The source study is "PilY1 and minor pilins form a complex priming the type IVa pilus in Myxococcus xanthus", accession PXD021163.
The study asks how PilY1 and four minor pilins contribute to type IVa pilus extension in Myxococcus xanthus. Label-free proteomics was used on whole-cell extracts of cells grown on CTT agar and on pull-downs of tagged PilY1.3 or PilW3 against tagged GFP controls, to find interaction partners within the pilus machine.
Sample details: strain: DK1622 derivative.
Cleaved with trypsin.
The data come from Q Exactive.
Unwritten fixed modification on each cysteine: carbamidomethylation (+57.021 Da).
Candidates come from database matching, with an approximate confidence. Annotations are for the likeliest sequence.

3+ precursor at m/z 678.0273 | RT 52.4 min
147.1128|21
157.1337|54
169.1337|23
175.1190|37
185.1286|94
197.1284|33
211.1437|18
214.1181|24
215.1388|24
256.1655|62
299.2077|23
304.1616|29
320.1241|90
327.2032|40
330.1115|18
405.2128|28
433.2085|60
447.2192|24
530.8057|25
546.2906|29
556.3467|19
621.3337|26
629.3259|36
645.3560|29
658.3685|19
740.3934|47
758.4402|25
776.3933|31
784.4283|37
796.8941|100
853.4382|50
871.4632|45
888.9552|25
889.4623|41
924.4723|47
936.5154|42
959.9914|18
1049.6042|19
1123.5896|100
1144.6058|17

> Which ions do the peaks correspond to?
157.1337: a2
169.1337: int PV-CO
175.1190: y1
185.1286: b2
197.1284: int PV
214.1181: int AAA
256.1655: b3
299.2077: a4
304.1616: y2
327.2032: b4
433.2085: y3
629.3259: y5
776.3933: y6
796.8941: y14++
853.4382: y15++
871.4632: y7-H2O
888.9552: y16++
889.4623: y16++ isotope
924.4723: y17++
959.9914: y18++
1123.5896: y9

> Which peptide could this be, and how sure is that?
IAAALGSTSHPHLFPVEER
Assignment confidence: 0.99

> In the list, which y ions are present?
y1, y2, y3, y5, y6, y9, y14, y15, y16, y17 and y18.

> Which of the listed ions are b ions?
b2, b3 and b4.

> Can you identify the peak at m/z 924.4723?
m/z 924.4723, ion y17++, the last 17 residues (AALGSTSHPHLFPVEER), charge 2+.